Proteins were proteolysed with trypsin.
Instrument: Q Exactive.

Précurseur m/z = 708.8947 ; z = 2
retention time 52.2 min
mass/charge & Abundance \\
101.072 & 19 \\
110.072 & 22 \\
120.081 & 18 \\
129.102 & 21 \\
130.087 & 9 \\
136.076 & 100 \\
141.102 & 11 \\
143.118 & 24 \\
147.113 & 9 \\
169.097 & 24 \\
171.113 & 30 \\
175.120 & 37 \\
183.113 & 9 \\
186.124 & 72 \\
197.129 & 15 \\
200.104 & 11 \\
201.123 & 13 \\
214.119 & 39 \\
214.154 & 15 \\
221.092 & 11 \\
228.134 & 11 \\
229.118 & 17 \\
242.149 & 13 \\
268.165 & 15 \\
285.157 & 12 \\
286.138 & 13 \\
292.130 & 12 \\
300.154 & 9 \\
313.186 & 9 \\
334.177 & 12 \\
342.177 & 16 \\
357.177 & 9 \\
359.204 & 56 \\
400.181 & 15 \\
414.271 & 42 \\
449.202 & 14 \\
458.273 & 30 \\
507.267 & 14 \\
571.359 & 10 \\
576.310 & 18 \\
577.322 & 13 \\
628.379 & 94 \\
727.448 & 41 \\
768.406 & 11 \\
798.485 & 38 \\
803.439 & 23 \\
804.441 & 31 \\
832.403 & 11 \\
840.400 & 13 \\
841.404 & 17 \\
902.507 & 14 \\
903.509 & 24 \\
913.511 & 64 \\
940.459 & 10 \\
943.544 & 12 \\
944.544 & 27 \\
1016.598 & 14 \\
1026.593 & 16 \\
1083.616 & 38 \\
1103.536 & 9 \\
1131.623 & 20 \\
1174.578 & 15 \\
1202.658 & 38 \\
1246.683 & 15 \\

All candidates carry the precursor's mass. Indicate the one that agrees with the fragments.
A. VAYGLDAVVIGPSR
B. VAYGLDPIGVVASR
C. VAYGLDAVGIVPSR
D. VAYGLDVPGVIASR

C, that is, VAYGLDAVGIVPSR.

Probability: 99%
Peak annotations: immonium Y (136.076), y6 (628.379), y9 (913.511), y3 (359.204), y7 (727.448), y8 (798.485), y11 (1083.616), y1 (175.120), b2 (171.113), y4 (458.273), a2 (143.118), int. LD (229.118), y10 (1026.593), y3-NH3 (342.177), int. VP (197.129), y12 (1246.683), int. YGLD (449.202), int. LD-CO (201.123), int. GLD (286.138), int. AYG (292.130), b3 (334.177), int. AVG (228.134), int. YG (221.092), y5 (571.359), int. LDA (300.154), int. GLDA (357.177)
Likely co-fragmented peptide: NVADLVNISSVAGR, charge 2, m/z 707.89; its peaks: b2 (214.119), b3 (285.157), b4 (400.181), y6 (576.310), y8 (803.439), y9 (902.507)